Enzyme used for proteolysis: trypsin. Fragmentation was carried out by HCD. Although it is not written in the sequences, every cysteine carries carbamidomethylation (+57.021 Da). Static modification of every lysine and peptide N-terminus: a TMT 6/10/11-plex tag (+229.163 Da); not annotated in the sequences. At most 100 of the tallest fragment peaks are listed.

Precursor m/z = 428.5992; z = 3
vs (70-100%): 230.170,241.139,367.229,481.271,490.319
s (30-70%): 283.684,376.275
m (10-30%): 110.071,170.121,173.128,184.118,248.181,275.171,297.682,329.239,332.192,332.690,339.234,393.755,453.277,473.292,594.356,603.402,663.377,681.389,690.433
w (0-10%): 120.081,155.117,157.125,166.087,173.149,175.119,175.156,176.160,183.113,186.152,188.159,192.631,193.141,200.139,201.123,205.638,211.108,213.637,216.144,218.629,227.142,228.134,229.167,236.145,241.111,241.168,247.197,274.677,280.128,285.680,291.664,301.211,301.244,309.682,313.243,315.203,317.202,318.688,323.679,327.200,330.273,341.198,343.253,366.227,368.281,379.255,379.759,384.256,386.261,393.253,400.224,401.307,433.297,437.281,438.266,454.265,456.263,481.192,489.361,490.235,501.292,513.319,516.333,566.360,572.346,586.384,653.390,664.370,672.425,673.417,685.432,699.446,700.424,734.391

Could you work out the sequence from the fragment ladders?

Precursor m/z 428.5992, charge 3+, neutral mass 1282.776 Da.

Series: y; read from: C-terminus; start: water plus a proton (19.018):
y1 376.275: +357.257 = K(+229.16)
y2 490.319: +114.044 = N
y3 603.402: +113.083 = L/I
y4 690.433: +87.031 = S
Last y -> MH+ (whole peptide): 593.35 = an open gap

b fragments, read from the N-terminus, starting with one proton (1.007):
b1 367.229: +366.222 = H with the terminal +229.16
b2 481.271: +114.042 = N
b3 594.356: +113.085 = L/I
b4 681.389: +87.033 = S
Delta mass, final b ion to full peptide (MH+ minus water): 584.38 = an open gap

The peptide assignment is HNLSLNK, for which the calculated mass is 1282.776 Da. The ladders do not distinguish L from I.

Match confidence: 0.99
Peak assignments:
110.071  immonium H
173.128  internal-LS-CO
183.113  internal-LS-H2O
184.118  b1^2
200.139  internal-NL-CO
201.123  internal-LS
228.134  internal-NL
230.170  tag ion
241.139  b2^2
297.682  b3^2
332.192  b4-H2O^2
339.234  a1
341.198  b4^2
367.229  b1
376.275  y1
393.253  y5-H2O^2
453.277  a2
473.292  y2-NH3
481.271  b2
490.319  y2
566.360  a3
594.356  b3
603.402  y3
653.390  a4
663.377  b4-H2O
672.425  y4-H2O
681.389  b4
690.433  y4